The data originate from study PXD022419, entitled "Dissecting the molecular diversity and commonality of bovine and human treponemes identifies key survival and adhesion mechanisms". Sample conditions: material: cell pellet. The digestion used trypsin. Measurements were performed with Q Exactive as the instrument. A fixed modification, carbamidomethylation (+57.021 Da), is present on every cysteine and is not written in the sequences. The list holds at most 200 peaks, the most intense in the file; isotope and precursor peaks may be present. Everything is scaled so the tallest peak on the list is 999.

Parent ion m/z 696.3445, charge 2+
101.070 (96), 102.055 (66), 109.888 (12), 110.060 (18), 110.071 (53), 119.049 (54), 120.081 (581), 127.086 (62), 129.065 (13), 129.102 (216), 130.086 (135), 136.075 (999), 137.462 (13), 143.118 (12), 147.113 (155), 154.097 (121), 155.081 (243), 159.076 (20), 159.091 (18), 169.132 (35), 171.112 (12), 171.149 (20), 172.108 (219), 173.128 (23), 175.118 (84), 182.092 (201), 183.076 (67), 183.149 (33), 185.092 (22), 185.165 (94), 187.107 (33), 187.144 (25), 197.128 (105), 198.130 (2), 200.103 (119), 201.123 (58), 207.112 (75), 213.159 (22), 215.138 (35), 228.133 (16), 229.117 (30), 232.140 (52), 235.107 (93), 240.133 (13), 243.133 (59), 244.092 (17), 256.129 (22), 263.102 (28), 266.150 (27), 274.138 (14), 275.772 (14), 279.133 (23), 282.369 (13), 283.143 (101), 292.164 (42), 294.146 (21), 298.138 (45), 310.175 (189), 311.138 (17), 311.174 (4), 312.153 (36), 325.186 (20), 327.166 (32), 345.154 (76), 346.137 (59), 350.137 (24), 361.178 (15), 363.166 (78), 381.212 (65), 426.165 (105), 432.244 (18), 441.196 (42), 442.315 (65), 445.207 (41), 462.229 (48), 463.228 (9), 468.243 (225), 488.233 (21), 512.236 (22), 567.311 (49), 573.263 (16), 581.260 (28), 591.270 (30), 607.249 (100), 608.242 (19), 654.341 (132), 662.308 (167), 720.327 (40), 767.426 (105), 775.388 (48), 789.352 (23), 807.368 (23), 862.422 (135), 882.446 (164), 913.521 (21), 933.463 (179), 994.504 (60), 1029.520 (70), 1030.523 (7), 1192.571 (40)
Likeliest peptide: QAYFDLSVSAYK
Estimated probability: 99%
Calculated mass: 1390.6769 Da
Bond coverage: 10 of 11
Measured neutral mass: 1390.674 Da
Stretches of unproven order: Q1-A2
Peak identities: 136.075: immonium Y; 120.081: immonium F; 468.243: y4; 172.108: a2; 129.102: y1-H2O; 182.092: b2-H2O; 310.175: y2; 882.446: y8; 147.113: y1; 130.086: y1-NH3; 654.341: y6; 200.103: b2; 426.165: YFD internal; 767.426: y7; 283.143: YF-CO internal; 607.249: b5-H2O; 101.070: a1; 235.107: AY internal; 363.166: b3; 345.154: b3-H2O; 207.112: AY-CO internal; 1029.520: y9; 183.076: b2-NH3; 381.212: y3; 346.137: b3-NH3; 201.123: LS internal; 567.311: y5; 292.164: y2-H2O; 1192.571: y10; 720.327: b6-H2O; 187.107: SV internal; 229.117: DL internal; 263.102: FD internal; 807.368: b7-H2O; 173.128: LS-CO internal; 256.129: SVS-H2O internal; 159.076: SA internal; 311.138: YF internal; 274.138: SVS internal; 1030.523: y9 iso1